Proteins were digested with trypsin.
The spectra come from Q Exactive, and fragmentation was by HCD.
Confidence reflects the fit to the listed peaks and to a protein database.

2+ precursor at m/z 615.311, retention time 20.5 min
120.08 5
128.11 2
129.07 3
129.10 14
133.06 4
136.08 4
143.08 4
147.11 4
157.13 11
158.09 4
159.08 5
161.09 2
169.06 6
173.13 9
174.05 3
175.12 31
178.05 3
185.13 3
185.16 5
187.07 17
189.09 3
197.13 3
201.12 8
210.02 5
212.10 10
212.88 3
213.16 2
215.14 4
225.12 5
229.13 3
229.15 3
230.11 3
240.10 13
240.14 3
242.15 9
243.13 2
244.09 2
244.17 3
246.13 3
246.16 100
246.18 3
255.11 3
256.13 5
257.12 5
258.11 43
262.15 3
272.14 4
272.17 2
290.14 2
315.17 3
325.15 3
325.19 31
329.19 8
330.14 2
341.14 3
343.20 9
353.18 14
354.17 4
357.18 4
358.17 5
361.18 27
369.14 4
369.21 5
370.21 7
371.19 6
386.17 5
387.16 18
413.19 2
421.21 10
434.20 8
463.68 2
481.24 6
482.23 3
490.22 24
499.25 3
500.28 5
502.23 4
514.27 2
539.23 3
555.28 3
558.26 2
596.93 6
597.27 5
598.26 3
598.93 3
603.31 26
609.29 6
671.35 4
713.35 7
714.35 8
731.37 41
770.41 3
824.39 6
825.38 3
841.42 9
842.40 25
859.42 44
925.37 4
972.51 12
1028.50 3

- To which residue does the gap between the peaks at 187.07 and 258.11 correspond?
  Measured gap 71.04 versus residue mass 71.04: a match to alanine (A).

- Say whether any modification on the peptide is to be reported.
  Yes, it has deamidation on N9.

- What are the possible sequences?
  {"EGAIQQLEN[+0.9840]AR": "confident, 99%"}

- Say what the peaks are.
  GA internal at 129.07, AI-CO internal at 157.13, y1-NH3 at 158.09, a2 at 159.08, b2-H2O at 169.06, y1 at 175.12, AI internal at 185.13, b2 at 187.07, LE-CO internal at 215.14, LE-H2O internal at 225.12, y2-NH3 at 229.13, a3 at 230.11, b3-H2O at 240.10, IQ internal at 242.15, LE internal at 243.13, y2 at 246.16, QQ internal at 257.12, b3 at 258.11, b4-H2O at 353.18, y6-H2O(2+) at 357.18, y3 at 361.18, IQQ internal at 370.21, b4 at 371.19, y7-H2O(2+) at 421.21, b5-H2O at 481.24, y4 at 490.22, b5 at 499.25, y5 at 603.31, b6-H2O at 609.29, y6-H2O at 713.35, y6-NH3 at 714.35, y6 at 731.37, y7-H2O at 841.42, y7-NH3 at 842.40, y7 at 859.42, y8 at 972.51

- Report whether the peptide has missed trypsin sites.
  No site was missed.

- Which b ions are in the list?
  b2, b3, b4 and b5.

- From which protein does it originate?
  ATP synthase subunit b, chloroplastic (atpF, P56759), residues 72 to 82.